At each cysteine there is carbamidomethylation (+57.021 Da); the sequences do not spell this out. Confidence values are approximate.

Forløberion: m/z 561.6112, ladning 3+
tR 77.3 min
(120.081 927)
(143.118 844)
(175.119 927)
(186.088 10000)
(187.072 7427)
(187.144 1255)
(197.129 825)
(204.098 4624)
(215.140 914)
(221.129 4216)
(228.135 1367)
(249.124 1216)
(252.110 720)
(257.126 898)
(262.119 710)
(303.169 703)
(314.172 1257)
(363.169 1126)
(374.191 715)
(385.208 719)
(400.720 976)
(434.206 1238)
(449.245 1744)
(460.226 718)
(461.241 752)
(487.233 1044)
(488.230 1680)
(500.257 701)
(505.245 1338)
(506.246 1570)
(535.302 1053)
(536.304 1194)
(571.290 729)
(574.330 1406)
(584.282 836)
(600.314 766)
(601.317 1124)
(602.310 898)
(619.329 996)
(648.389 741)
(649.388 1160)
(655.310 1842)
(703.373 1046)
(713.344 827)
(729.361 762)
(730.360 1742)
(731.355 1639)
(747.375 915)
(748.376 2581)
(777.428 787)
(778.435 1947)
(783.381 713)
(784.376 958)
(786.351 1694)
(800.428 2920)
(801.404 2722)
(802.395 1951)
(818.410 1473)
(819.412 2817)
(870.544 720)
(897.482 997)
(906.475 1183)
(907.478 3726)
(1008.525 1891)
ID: M[Oxidation]LWHAMPPELNTAR - 0.75; alternatively MLWHAM[Oxidation]PPELNTAR - 0.25
From protein: PPE family immunomodulator PPE68 (PPE68, P9WHW9) | Protein positions: 1-14 | Observed mass: 1681.812 Da
Peak annotations for the first candidate: 175.119 is y1, 461.241 is y4, 574.330 is y5, 703.373 is y6, 800.428 is y7, 400.720 is y7^2, 897.482 is y8, 449.245 is y8^2, 655.310 is b5, 786.351 is b6, 506.246 is y9-17^2, 197.129 is b2-64
Probably mixed in: TFNAALEAVQG [z=2] - 204.098 is y2, 249.124 is b2, 303.169 is y3, 363.169 is b3, 434.206 is b4, 505.245 is b5, 818.410 is b8

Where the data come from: Taxonomy: Mycobacterium tuberculosis H37Rv. For digestion, trypsin was used. These spectra were measured on Orbitrap Eclipse.